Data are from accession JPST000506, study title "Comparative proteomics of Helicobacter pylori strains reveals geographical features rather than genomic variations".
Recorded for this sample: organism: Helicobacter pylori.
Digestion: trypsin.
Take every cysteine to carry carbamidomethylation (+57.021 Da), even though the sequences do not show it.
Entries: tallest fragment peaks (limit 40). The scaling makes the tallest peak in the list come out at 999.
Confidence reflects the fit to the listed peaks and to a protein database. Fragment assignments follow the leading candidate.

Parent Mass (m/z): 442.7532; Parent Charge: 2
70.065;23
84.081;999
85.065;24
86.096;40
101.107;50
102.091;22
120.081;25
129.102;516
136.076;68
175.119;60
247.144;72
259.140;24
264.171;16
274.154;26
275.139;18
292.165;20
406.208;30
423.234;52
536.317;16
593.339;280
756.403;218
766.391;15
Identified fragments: 175.119: y1, 423.234: y3, 536.317: y4, 593.339: y5, 756.403: y6, 292.165: b2, 259.140: y2-NH3, 406.208: y3-NH3, 274.154: b2-H2O, 275.139: b2-NH3, 101.107: a1, 264.171: a2, 84.081: immonium K-NH3, 86.096: immonium L/I, 120.081: immonium F, 136.076: immonium Y
Best hit: KYGIFTR
Reliability: 99%
PTMs: none | Calculated mass: 883.4916 Da | Error: +0.3 ppm | Protein match: Small ribosomal subunit protein uS4 (rpsD, P56011) | Protein's organism: Helicobacter pylori | Order not shown by the fragments: F5-T6